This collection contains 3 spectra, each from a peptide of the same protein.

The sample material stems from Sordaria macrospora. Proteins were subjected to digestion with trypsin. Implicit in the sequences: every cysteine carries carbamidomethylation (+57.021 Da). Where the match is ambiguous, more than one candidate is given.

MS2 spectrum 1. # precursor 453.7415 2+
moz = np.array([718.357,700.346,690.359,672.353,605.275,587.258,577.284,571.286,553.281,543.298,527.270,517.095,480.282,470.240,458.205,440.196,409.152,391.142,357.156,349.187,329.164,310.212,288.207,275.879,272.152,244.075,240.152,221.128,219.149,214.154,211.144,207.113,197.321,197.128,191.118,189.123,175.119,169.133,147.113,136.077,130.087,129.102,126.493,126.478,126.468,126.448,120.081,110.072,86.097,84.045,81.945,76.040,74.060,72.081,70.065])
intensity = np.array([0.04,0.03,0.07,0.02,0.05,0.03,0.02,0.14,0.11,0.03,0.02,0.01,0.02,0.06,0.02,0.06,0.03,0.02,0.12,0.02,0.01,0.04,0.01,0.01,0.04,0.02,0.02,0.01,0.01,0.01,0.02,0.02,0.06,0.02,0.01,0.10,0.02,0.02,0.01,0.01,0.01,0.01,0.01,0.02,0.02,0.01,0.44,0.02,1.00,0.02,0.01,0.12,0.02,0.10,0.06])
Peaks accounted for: 70.07 is imm P | 72.08 is imm V | 74.06 is imm T | 76.04 is y1 | 86.10 is imm L/I | 120.08 is imm F | 169.13 is PV-28 internal | 189.12 is y2 | 197.13 is PV internal | 211.14 is b2 | 310.21 is b3 | 357.16 is PVC internal | 391.14 is CTF-18 internal | 409.15 is CTF internal | 458.21 is PVCT internal | 470.24 is b4 | 543.30 is a5 | 553.28 is b5-18 | 571.29 is b5 | 605.28 is PVCTF internal | 690.36 is a6 | 700.35 is b6-18 | 718.36 is b6
First choice: LPVCTFLG
Reliability: 99%

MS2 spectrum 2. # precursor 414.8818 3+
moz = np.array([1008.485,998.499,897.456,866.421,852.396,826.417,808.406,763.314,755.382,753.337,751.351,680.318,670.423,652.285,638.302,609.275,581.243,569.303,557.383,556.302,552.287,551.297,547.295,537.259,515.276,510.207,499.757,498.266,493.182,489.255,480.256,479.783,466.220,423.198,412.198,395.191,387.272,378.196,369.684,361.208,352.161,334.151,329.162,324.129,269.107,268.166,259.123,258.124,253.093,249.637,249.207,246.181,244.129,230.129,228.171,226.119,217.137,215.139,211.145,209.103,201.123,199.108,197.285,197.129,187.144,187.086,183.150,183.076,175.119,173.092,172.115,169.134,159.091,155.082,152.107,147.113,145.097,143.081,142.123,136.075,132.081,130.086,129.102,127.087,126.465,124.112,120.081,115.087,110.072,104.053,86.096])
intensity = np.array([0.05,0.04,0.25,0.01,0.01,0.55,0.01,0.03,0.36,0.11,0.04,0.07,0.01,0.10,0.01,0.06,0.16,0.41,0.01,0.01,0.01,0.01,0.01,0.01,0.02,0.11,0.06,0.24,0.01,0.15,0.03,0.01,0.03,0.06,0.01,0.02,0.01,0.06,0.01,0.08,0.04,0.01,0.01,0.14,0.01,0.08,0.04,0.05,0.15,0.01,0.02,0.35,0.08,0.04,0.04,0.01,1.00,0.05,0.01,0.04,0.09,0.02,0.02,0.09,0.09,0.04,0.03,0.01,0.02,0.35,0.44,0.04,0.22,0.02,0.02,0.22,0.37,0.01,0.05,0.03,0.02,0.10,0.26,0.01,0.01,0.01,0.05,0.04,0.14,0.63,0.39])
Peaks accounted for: 86.10 is imm L/I | 104.05 is imm M | 110.07 is imm H | 115.09 is AA-28 internal | 129.10 is y1-18 | 130.09 is y1-17 | 143.08 is AA internal | 145.10 is TA-28 internal | 147.11 is y1 | 155.08 is TA-18 internal | 159.09 is imm W | 173.09 is TA internal | 187.14 is LT-28 internal | 197.13 is LT-18 internal | 209.10 is AH internal | 215.14 is LT internal | 217.14 is a2 | 226.12 is TAA-18 internal | 228.17 is y2-18 | 230.13 is AW-28 internal | 244.13 is TAA internal | 246.18 is y2 | 249.64 is y4^2 | 253.09 is HD internal | 258.12 is AW internal | 324.13 is AHD internal | 329.16 is AAW internal | 352.16 is HDV internal | 361.21 is y3 | 369.68 is y6-17^2 | 378.20 is y6^2 | 423.20 is AHDV internal | 466.22 is AWAH internal | 480.26 is y4-18 | 498.27 is y4 | 499.76 is y9^2 | 510.21 is WAHD internal | 547.30 is y10-18^2 | 551.30 is y5-18 | 556.30 is y10^2 | 569.30 is y5 | 755.38 is y6 | 808.41 is y7-18 | 826.42 is y7 | 897.46 is y8 | 998.50 is y9
First choice: MLTAAWAHDVK
Reliability: 99%

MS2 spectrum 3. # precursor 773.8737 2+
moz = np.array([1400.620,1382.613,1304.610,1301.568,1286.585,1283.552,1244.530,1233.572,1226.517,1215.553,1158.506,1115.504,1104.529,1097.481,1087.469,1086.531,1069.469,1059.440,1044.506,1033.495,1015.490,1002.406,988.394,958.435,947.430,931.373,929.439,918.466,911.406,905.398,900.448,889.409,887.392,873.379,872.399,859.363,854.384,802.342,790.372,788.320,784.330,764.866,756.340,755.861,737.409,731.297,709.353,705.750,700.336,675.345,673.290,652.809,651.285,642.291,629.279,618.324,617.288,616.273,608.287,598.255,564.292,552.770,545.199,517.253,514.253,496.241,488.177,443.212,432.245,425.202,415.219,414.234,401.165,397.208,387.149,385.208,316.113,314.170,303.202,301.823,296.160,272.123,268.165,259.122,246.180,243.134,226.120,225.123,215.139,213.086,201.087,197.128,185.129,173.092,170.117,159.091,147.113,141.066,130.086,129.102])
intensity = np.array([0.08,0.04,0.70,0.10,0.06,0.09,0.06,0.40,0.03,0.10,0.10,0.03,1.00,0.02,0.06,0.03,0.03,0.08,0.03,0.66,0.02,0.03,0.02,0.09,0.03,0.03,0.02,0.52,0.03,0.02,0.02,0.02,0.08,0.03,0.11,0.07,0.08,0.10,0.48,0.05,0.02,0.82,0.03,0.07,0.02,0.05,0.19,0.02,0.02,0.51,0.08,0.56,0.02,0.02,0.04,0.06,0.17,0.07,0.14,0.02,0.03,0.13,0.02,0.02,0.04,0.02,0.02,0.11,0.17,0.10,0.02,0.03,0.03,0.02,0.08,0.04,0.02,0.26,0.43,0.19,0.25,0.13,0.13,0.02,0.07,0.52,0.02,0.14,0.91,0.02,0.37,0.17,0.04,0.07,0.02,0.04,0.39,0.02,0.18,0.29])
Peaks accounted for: 129.10 is y1-18 | 130.09 is y1-17 | 147.11 is y1 | 159.09 is imm W | 173.09 is AE-28 internal | 185.13 is LA internal | 201.09 is AE internal | 215.14 is a2 | 225.12 is b2-18 | 243.13 is b2 | 246.18 is y2 | 272.12 is AEA internal | 296.16 is b3-18 | 303.20 is y3 | 314.17 is b3 | 316.11 is EAD internal | 385.21 is LAEA internal | 387.15 is AEAD internal | 414.23 is y4-18 | 415.22 is y4-17 | 425.20 is b4-18 | 432.25 is y4 | 443.21 is b4 | 488.18 is DGWE internal | 496.24 is b5-18 | 514.25 is b5 | 517.25 is y9^2 | 552.77 is y10^2 | 608.29 is y11-18^2 | 617.29 is y11^2 | 618.32 is y5 | 629.28 is b6 | 651.29 is b12^2 | 652.81 is y12^2 | 675.35 is y6 | 709.35 is y13^2 | 764.87 is parent-18^2 | 790.37 is y7 | 854.38 is b8-18 | 872.40 is b8 | 900.45 is y8-18 | 911.41 is b9-18 | 918.47 is y8 | 1015.49 is y9-18 | 1033.50 is y9 | 1097.48 is b10-18 | 1104.53 is y10 | 1115.50 is b10 | 1215.55 is y11-18 | 1233.57 is y11 | 1244.53 is b11 | 1283.55 is b12-18 | 1301.57 is b12 | 1304.61 is y12 | 1382.61 is b13-18 | 1400.62 is b13
First choice: ELAEADKDGWEGVK
Reliability: 99%

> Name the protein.
Arginine N-methyltransferase 2 (SMACR_08035, A0A8S8ZNS4).

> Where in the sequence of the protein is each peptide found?
MLTAAWAHDVK (22-32), ELAEADKDGWEGVK (403-416), LPVCTFLG (427-434).

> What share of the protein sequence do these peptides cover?
Coverage by residue: 33 of 434 (8%).